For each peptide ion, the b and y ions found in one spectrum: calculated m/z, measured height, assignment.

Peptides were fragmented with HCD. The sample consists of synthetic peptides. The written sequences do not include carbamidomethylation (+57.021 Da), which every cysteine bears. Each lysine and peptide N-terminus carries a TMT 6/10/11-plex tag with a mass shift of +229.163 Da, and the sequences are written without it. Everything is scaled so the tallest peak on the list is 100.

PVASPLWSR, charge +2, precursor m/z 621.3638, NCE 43
[175.119,89] [y1]
[262.151,20] [y2]
[327.223,6] [b1]
[426.291,53] [b2]
[448.230,13] [y3]
[497.328,64] [b3]
[561.314,4] [y4]
[584.361,100] [b4]
[658.367,30] [y5]
[681.413,5] [b5]
[745.399,15] [y6]
[794.497,38] [b6]
[816.436,22] [y7]
[915.505,14] [y8]

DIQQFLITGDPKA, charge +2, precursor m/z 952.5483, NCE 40
[345.197,41] [b1]
[447.313,6] [y2]
[458.281,18] [b2]
[544.366,100] [y3]
[586.340,25] [b3]
[659.393,1] [y4]
[714.398,25] [b4]
[716.414,3] [y5]
[817.462,6] [y6]
[861.467,24] [b5]
[930.546,3] [y7]
[974.551,14] [b6]
[1043.630,2] [y8]
[1087.635,5] [b7]
[1188.683,1] [b8]
[1360.731,4] [b10]

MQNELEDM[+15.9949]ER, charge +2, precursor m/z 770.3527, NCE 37
[175.119,100] [y1]
[304.162,22] [y2]
[361.211,46] [b1]
[451.197,21] [y3]
[489.269,28] [b2]
[566.224,5] [y4]
[603.312,28] [b3]
[732.355,75] [b4]
[808.351,3] [y6]
[845.439,43] [b5]
[974.481,40] [b6]
[1089.508,86] [b7]

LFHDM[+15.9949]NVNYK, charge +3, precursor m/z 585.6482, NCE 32
[314.194,8] [b3++]
[343.254,30] [b1]
[371.708,50] [b4++]
[376.276,35] [y1]
[445.226,37] [b5++]
[490.323,15] [b2]
[502.247,68] [b6++]
[539.339,44] [y2]
[551.781,28] [b7++]
[608.803,13] [b8++]
[627.382,16] [b3]
[633.311,1] [y8++]
[653.382,100] [y3]
[690.334,1] [b9++]
[742.409,15] [b4]
[752.450,18] [y4]
[866.493,12] [y5]
[889.444,1] [b5]
[1003.487,2] [b6]

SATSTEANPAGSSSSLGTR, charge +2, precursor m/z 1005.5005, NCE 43
[175.119,61] [y1]
[276.167,7] [y2]
[317.202,100] [b1]
[333.188,18] [y3]
[388.239,75] [b2]
[446.272,18] [y4]
[489.287,54] [b3]
[533.304,16] [y5]
[576.319,45] [b4]
[620.336,14] [y6]
[677.367,34] [b5]
[707.368,14] [y7]
[794.400,9] [y8]
[806.409,80] [b6]
[851.422,25] [y9]
[877.446,47] [b7]
[922.459,12] [y10]
[991.489,69] [b8]
[1019.512,56] [y11]
[1133.555,12] [y12]
[1204.592,28] [y13]
[1333.634,11] [y14]
[1390.665,4] [b13]
[1434.682,7] [y15]
[1521.714,11] [y16]
[1622.762,6] [y17]

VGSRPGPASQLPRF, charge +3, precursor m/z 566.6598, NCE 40
[166.086,26] [y1]
[315.200,33] [b4++]
[322.187,9] [y2]
[329.239,28] [b1]
[386.260,25] [b2]
[392.237,13] [b6++]
[419.240,41] [y3]
[473.292,21] [b3]
[476.282,17] [b8++]
[519.798,28] [b9++]
[535.293,22] [y10++]
[583.828,100] [b10++]
[640.370,36] [b11++]
[660.383,13] [y5]
[747.415,30] [y6]
[818.452,30] [y7]
[915.505,19] [y8]
[972.526,17] [y9]
[1069.579,38] [y10]

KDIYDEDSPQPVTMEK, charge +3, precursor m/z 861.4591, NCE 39
[294.218,3] [b1++]
[318.683,1] [y3++]
[351.731,87] [b2++]
[376.276,68] [y1]
[408.273,17] [b3++]
[467.267,5] [y6++]
[489.805,13] [b4++]
[505.318,46] [y2]
[547.318,95] [b5++]
[587.428,13] [b1]
[611.840,16] [b6++]
[636.359,39] [y3]
[669.353,100] [b7++]
[702.455,32] [b2]
[712.869,35] [b8++]
[737.406,77] [y4]
[761.396,11] [b9++]
[815.539,8] [b3]
[825.425,10] [b10++]
[836.475,15] [y5]
[933.528,69] [y6]
[978.602,5] [b4]
[1061.586,3] [y7]
[1093.629,15] [b5]
[1158.639,3] [y8]
[1222.672,3] [b6]
[1245.671,2] [y9]
[1337.699,14] [b7]
[1424.731,4] [b8]